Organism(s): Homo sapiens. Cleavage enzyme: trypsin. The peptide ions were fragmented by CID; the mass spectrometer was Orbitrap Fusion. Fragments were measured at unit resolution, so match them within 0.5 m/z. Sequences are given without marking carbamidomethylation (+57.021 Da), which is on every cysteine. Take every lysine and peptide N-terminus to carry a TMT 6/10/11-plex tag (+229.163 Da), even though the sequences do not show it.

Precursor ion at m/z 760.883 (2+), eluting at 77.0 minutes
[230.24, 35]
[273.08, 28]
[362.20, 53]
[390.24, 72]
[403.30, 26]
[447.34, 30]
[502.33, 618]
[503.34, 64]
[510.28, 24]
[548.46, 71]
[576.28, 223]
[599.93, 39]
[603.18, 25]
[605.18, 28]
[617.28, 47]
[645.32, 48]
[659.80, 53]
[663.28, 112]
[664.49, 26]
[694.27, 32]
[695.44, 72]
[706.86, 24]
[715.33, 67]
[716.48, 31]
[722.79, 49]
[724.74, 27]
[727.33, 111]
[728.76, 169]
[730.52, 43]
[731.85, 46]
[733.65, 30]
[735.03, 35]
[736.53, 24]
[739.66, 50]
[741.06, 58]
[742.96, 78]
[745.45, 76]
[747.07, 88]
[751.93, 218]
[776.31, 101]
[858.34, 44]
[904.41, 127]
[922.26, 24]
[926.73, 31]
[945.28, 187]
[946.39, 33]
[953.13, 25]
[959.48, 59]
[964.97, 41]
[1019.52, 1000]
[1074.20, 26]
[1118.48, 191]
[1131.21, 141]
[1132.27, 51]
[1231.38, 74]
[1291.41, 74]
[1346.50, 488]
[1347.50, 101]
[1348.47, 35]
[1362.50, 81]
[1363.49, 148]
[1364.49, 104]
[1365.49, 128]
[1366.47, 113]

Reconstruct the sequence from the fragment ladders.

Precursor (2+) at m/z 760.883: neutral mass 1519.751 Da.

y ions: C-terminus first, starting mass water plus a proton (19.018):
y ion 403.30: +384.28 = a gap, left open
y ion 502.33: +99.03 = V
y ion 617.28: +114.95 = D
y ion 745.45: +128.17 = Q
y ion 858.34: +112.89 = L/I
y ion 945.28: +86.94 = S
From the last y ion up to MH+: 575.48 = a gap that fits C(+57.02) + W, after taking off the terminal +229.16 (order open)

b ladder from the N-terminus, baseline proton = 1.007:
b1 390.24: +389.23 = C(+57.02) with the terminal +229.16
b2 447.34: +57.10 = G
b3 576.28: +128.94 = E
b4 663.28: +87.00 = S
b5 776.31: +113.03 = L/I
b6 904.41: +128.10 = Q
b7 1019.52: +115.11 = D
b8 1118.48: +98.96 = V
b10 1346.50: +228.02 = a gap that fits D + L/I, or E + V, or M + P, or N + N (order open)
Spacing between the final b ion and MH+ minus water: 156.25 = R

These singly charged ions give only part of the sequence: CGESLQDV[gap 228.02]R. L stands for leucine or isoleucine, which have the same mass.

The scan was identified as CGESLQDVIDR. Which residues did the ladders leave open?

ID weighs 228.111, for the gap of 228.02.
Whole peptide: calculated 1519.750 Da, measured 1519.751.

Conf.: very high, 99%
Peak annotations: 1019.52 -> b7; 502.33 -> y4; 1346.50 -> b10; 576.28 -> b3; 751.93 -> prec-H2O++; 1118.48 -> b8; 945.28 -> y8; 904.41 -> b6; 663.28 -> b4; 727.33 -> y6-H2O; 776.31 -> b5; 1347.50 -> b10 M+1; 745.45 -> y6; 390.24 -> b1; 503.34 -> y4 M+1; 362.20 -> a1; 645.32 -> b4-H2O; 617.28 -> y5; 858.34 -> y7; 946.39 -> y8 M+1; 447.34 -> b2; 273.08 -> y2-NH3; 403.30 -> y3